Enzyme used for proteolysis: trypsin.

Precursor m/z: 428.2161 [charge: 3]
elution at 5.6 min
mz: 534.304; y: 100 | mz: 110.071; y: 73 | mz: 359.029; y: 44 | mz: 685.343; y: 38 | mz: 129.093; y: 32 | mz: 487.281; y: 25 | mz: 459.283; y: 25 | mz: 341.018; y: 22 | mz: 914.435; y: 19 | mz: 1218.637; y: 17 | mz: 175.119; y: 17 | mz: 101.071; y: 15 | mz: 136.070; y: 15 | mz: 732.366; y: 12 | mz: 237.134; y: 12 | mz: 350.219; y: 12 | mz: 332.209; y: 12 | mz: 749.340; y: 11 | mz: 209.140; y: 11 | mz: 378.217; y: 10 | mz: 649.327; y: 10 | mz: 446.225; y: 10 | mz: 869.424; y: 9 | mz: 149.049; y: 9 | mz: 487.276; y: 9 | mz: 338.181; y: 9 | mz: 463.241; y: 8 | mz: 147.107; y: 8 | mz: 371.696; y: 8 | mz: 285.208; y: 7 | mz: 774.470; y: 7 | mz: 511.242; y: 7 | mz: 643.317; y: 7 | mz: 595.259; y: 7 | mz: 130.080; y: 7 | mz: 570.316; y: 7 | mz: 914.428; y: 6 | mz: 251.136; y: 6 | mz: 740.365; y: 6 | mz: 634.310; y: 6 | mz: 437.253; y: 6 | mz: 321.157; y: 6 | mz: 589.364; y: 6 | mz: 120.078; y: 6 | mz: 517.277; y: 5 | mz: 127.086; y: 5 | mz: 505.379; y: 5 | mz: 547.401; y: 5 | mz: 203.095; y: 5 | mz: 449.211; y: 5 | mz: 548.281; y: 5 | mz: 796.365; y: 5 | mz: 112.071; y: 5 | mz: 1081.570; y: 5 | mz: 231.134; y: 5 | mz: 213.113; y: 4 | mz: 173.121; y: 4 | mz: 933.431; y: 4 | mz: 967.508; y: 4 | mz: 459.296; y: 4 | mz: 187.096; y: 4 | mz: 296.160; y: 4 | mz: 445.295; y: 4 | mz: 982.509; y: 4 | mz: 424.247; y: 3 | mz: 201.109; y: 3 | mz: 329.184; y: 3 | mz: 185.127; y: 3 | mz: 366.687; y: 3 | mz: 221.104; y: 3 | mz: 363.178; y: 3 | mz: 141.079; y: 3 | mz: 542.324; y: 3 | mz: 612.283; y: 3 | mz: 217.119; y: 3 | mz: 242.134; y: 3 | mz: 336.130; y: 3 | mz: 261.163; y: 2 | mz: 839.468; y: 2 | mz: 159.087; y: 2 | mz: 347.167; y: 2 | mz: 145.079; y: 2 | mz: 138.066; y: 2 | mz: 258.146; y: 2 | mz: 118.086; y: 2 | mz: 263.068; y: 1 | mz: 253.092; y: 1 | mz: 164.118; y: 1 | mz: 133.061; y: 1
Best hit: HVLHM[Oxidation]DPVYR 99%
Error: -1.8 ppm; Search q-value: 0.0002; Neutral mass: 1281.626 Da; Residues the ladder does not order: H1-V2
Ion assignments: Imm-H at 110.071 | y1 at 175.119 | a2 at 209.140 | b2 at 237.134 | y2-NH3 at 321.157 | b3-H2O at 332.209 | y2 at 338.181 | b3 at 350.219 | y3 at 437.253 | a4 at 459.283 | b4 at 487.276 | y4-NH3 at 517.277 | y4 at 534.304 | b5-CH4SO at 570.316 | b5 at 634.310 | y5 at 649.327 | b6-CH4SO at 685.343 | y6-CH4SO at 732.366 | b6 at 749.340 | y6 at 796.365 | y7-CH4SO at 869.424 | y7 at 933.431 | y8-CH4SO at 982.509